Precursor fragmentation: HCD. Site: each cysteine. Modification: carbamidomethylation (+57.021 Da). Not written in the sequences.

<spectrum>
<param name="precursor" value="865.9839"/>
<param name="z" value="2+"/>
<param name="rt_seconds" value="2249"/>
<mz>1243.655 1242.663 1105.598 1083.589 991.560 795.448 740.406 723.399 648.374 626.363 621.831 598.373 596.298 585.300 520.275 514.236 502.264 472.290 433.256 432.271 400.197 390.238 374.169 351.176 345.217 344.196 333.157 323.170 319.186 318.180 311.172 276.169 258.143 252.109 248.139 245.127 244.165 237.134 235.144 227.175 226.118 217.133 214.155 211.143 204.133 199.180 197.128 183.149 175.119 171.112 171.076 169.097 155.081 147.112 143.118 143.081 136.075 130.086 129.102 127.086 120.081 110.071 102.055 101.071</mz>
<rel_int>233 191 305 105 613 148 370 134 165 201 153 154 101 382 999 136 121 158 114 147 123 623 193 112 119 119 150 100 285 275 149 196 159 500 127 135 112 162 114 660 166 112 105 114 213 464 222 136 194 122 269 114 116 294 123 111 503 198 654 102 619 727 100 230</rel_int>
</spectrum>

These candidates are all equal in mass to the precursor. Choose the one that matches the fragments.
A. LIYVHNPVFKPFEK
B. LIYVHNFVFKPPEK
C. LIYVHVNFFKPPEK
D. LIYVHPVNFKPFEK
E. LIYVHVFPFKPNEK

Option A: LIYVHNPVFKPFEK.

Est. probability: 0.99
Labelled peaks: E immonium (102.055), H immonium (110.071), F immonium (120.081), y1-H2O (129.102), y1-NH3 (130.086), Y immonium (136.075), y1 (147.112), internal PV (197.128), a2 (199.180), internal PF-CO (217.133), b2 (227.175), internal VH (237.134), internal PF (245.127), internal HN (252.109), y2-H2O (258.143), internal FK (276.169), internal NPV (311.172), internal PVF (344.196), internal VHN (351.176), internal PFE (374.169), b3 (390.238), internal YVH (400.197), internal PVFK (472.290), y4-H2O (502.264), internal YVHN (514.236), y4 (520.275), a5 (598.373), y10++ (621.831), b5 (626.363), y5 (648.374), b6 (740.406), y6 (795.448), y8 (991.560), b9 (1083.589), y9 (1105.598), y10 (1242.663)